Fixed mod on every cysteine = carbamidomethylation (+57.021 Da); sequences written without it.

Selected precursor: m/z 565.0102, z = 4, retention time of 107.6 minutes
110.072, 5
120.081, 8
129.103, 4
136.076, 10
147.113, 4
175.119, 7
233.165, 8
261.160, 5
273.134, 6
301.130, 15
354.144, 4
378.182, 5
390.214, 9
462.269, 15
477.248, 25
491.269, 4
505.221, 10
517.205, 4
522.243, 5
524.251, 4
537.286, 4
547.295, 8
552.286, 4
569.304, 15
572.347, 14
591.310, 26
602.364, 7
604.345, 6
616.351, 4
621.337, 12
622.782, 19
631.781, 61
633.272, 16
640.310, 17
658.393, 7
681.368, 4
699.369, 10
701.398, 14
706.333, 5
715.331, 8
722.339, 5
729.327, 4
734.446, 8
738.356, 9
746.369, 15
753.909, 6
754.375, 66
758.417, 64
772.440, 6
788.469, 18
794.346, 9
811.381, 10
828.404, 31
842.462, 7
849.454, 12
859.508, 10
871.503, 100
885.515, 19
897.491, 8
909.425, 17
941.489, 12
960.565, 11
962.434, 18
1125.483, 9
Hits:
* HYGFQLYHTDPSGNYSGWK 0.99
Modifications: none
Elemental formula: C105H137N27O30
Calculated monoisotopic mass: 2256.0025 Da
Cleavages seen: 11 of 18
Observed mass: 2256.012 Da
Stretches of unproven order: H1-Y2, G3-F4, H8-D10, P11-S12, G13-N14, G17-W18
Marked peaks: 110.07 is immonium H, 120.08 is immonium F, 129.10 is y1-H2O, 136.08 is immonium Y, 147.11 is y1, 273.13 is a2, 301.13 is b2, 354.14 is HTD internal, 390.21 is y3, 477.25 is y4, 505.22 is b4, 517.21 is YHTD internal, 552.29 is FQLY internal, 622.78 is b10-H2O++, 631.78 is b10++, 633.27 is b5, 640.31 is y5, 729.33 is b6-NH3, 746.37 is b6, 794.35 is y7-NH3, 811.38 is y7, 909.43 is b7

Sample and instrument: Organisms in this study: Homo sapiens and Toxoplasma gondii RH. Experimental condition: strain: RH AP2XII-1 mAID / AP2XI-2 mAID; material: infected human foreskin fibroblast cells; genotype: AP2XII-1 and AP2XI-2 conditional double knockdown (auxin-inducible degron); treatment: indole-3-acetic acid (AP2 depletion); time: 48 h; medium: DMEM with 10% fetal bovine serum. Digest: trypsin. The instrument used was Q Exactive HF.